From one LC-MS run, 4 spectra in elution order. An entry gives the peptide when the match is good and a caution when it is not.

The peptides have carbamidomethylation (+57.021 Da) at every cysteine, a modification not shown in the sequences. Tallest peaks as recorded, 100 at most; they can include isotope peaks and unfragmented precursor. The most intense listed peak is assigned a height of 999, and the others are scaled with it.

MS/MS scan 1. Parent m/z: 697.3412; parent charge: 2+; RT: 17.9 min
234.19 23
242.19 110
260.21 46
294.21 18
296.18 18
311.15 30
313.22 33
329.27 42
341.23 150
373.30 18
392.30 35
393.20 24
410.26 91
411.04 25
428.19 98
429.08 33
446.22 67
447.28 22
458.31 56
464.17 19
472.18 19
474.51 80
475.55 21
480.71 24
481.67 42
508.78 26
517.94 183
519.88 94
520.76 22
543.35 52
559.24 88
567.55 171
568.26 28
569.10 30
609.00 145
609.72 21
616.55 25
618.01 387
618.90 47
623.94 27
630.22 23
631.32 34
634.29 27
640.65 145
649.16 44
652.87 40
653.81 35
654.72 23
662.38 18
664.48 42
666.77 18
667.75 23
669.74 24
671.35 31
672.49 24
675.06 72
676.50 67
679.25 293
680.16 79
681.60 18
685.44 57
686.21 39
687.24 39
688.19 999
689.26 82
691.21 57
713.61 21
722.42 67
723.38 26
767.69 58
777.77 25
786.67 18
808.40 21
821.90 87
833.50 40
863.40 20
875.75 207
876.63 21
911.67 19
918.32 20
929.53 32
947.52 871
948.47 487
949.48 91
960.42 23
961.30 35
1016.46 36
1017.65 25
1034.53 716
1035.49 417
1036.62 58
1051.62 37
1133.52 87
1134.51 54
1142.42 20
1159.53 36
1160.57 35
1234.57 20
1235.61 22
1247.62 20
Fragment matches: none
Possible sequences: no peptide assigned
Observed mass: 1392.668 Da

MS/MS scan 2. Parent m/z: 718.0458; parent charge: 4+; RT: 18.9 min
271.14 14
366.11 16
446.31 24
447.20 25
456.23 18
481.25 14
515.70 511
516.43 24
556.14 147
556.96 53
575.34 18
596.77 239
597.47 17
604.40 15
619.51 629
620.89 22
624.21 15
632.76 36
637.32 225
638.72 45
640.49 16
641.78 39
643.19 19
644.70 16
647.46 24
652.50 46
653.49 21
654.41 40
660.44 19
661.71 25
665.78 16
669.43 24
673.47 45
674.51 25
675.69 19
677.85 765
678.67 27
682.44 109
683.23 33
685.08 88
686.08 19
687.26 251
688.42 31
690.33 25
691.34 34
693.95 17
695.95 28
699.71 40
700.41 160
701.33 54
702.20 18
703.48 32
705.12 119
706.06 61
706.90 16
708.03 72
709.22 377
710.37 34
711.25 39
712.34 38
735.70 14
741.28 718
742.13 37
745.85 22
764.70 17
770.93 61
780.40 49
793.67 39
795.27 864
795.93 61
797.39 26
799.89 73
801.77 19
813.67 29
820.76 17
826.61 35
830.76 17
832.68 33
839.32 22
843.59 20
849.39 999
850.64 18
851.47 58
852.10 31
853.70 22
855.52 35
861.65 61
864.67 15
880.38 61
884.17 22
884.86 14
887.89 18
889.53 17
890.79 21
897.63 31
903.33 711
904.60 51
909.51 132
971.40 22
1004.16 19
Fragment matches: none
Possible sequences: unidentified
Observed mass: 2868.154 Da

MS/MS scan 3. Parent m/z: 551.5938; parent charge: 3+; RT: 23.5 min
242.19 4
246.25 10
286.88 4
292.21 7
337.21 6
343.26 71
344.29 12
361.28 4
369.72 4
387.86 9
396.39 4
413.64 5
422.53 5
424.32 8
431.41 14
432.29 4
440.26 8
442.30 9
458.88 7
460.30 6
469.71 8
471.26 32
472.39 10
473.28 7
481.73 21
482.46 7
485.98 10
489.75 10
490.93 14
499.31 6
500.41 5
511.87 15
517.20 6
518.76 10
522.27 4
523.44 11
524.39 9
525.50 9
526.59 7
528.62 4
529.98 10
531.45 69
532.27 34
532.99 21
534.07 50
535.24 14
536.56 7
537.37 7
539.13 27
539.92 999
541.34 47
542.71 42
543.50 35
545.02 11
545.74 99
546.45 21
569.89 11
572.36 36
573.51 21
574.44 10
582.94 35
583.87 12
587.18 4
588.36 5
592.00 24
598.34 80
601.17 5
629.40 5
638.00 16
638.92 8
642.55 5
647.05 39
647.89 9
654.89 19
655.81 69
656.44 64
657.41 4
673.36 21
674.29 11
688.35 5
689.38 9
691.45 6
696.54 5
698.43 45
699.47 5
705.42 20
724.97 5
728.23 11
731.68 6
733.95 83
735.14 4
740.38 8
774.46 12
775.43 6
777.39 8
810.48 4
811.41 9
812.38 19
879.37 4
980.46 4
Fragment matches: none
Possible sequences: none found
Observed mass: 1651.760 Da

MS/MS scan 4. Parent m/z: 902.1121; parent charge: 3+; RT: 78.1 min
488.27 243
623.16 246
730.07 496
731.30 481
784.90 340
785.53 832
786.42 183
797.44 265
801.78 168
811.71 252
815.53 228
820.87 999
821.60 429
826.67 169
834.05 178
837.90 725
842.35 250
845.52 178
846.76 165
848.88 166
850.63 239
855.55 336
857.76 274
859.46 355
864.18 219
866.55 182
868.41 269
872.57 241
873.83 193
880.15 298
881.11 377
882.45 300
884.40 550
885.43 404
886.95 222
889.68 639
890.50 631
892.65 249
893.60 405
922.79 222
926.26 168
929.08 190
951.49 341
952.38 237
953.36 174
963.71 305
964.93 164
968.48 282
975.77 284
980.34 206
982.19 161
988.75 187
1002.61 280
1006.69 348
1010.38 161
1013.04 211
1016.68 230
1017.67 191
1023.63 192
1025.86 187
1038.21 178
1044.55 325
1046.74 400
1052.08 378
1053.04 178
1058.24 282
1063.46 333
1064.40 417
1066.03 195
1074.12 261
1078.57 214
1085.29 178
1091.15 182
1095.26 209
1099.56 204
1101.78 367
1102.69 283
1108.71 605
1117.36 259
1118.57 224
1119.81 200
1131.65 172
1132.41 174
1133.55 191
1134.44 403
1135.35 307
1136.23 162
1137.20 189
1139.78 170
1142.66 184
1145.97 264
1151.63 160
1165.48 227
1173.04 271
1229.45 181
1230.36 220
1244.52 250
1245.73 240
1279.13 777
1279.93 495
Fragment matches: none
Possible sequences: no reliable match
Observed mass: 2703.314 Da

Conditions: The origin of the sample is Mus musculus. Cortex lysed in SDS/TEAB, oxidized with 18O or 16O H2O2, reduced, alkylated, S-trap trypsin digest; light/heavy titration mixes, high-pH C18 spin fractionation; nanoLC C18 on Orbitrap Fusion Lumos, DDA with ion-trap CID MS2. Experimental condition: strain: C57BL/6; material: brain cortex. Protein digestion was performed with trypsin. Acquisition: CID on Orbitrap Fusion Lumos. The fragment scans are low resolution (about ±0.5 m/z).